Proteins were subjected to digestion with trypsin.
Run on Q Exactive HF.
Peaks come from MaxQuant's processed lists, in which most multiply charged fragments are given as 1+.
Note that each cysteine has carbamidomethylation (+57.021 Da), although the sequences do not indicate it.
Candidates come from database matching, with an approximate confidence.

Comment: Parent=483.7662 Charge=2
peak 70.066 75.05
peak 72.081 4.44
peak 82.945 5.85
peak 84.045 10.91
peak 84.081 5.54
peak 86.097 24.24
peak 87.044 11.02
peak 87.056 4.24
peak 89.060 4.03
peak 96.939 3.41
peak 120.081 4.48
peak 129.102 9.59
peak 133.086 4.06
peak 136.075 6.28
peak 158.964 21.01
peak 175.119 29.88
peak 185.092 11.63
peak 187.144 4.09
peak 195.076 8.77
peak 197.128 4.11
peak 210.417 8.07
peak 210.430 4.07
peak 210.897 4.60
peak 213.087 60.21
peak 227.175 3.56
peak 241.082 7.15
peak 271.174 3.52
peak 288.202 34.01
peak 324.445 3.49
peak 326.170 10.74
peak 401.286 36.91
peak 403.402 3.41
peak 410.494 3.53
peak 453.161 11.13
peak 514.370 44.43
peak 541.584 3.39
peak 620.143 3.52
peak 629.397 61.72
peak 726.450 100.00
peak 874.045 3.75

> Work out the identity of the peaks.
imm P at 70.066, a1 at 84.045, imm L/I at 86.097, y1 at 175.119, a2 at 213.087, internal LI at 227.175, b2 at 241.082, y2-NH3 at 271.174, y2 at 288.202, internal PDL at 326.170, y3 at 401.286, b4 at 453.161, y4 at 514.370, y5 at 629.397, y6 at 726.450

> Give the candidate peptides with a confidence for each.
- (pyro)-QEPDLIIR (high)

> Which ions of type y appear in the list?
y1, y2, y3, y4, y5 and y6.

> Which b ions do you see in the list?
b2 and b4.

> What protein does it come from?
Tritrans,polycis-undecaprenyl-diphosphate synthase (geranylgeranyl-diphosphate specific) (uppS, A0A2K5APZ6), residues 208 to 215.

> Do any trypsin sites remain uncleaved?
No, none.